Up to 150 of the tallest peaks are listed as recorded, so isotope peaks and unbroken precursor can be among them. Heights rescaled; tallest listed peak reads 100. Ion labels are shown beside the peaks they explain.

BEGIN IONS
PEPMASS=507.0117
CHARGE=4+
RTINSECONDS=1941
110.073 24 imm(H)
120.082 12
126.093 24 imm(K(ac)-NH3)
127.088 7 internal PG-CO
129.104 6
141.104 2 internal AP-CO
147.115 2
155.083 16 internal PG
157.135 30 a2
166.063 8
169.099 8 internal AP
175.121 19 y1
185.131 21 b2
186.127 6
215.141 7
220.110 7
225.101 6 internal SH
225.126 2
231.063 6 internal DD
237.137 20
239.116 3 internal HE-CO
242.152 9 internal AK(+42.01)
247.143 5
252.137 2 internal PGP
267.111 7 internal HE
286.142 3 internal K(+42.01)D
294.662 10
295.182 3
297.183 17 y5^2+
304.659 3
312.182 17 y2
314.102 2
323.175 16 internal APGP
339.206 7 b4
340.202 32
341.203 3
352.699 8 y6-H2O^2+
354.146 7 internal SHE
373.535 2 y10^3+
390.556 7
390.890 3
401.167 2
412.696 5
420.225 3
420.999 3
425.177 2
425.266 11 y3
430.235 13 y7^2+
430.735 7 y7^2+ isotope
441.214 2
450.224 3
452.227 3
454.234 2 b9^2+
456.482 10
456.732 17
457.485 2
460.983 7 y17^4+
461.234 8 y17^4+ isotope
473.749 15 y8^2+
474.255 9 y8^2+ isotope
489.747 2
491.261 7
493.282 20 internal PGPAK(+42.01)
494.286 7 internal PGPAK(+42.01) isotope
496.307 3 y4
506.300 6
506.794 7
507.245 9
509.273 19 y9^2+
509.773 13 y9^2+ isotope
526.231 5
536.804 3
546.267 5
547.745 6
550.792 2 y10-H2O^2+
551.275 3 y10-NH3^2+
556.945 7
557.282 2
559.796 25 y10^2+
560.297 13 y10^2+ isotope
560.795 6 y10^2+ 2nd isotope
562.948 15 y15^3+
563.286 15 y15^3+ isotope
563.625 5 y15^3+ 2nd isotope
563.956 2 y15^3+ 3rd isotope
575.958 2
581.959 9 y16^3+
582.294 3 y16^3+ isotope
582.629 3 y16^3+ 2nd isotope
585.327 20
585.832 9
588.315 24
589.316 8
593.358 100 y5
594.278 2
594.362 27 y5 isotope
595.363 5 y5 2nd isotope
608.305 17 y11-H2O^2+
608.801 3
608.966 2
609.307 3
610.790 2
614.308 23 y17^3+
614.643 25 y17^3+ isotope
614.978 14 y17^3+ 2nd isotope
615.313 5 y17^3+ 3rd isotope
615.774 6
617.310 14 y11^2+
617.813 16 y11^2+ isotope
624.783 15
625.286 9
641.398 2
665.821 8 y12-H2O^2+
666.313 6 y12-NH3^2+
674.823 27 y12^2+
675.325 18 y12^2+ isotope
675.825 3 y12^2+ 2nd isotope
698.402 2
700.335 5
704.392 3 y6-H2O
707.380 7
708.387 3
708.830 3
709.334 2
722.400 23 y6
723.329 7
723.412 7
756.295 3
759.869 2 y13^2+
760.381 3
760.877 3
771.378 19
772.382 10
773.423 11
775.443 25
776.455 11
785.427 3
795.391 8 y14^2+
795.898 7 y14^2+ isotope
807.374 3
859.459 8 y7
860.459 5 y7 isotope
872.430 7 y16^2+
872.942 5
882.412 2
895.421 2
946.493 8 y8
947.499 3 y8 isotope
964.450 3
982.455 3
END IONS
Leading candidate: LAPGPAK(+42.01)DDTASHEPALHR
Confidence: 0.75
Other possibilities: (+42.01)-LAPGPAKDDTASHEPALHR (0.20)
Localization is not certain.
Protein's organism: Homo sapiens
Precursor neutral mass: 2024.018 Da

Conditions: Sample organism: Homo sapiens. The enzyme used for digestion was trypsin. Ion dissociation was performed by HCD.